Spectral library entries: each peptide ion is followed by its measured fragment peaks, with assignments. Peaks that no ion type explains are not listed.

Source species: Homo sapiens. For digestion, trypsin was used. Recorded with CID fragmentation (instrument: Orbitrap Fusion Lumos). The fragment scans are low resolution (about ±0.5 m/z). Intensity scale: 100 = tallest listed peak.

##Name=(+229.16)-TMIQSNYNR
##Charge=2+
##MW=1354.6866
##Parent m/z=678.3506
|peak|mass|I|Annotation|
|---:|---:|---:|---:|
|1|272.10|5.5|y2-NH3|
|2|303.28|5.7|a1|
|3|331.29|14.0|b1|
|4|444.19|5.2|b2-H2O|
|5|462.26|27.4|b2|
|6|547.33|8.0|a3|
|7|566.30|5.8|y4|
|8|575.32|34.9|b3|
|9|576.37|5.8|b3 iso1|
|10|653.23|18.7|y5|
|11|669.69|100.0|prec-H2O^2|
|12|703.45|32.7|b4|
|13|764.27|4.8|y6-NH3|
|14|781.29|24.1|y6|
|15|782.29|4.2|y6 iso1|
|16|790.44|9.9|b5|
|17|894.46|20.9|y7|
|18|904.51|21.7|b6|
|19|1025.53|29.8|y8|
|20|1026.70|6.1|y8 iso1|
|21|1181.58|20.1|b8|
|22|1182.58|7.0|b8 iso1|
Conf.: high

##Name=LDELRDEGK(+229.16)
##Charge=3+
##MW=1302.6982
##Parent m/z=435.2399
|peak|mass|I|Annotation|
|---:|---:|---:|---:|
|1|201.07|5.5|a2|
|2|229.07|12.9|b2|
|3|358.07|3.8|b3|
|4|376.25|2.5|y1|
|5|417.45|14.1|y5^2|
|6|473.92|21.2|y6^2|
|7|529.42|6.0|y7-H2O^2|
|8|538.42|100.0|y7^2|
|9|586.96|5.6|y8-H2O^2|
|10|595.91|57.9|y8^2|
Conf.: high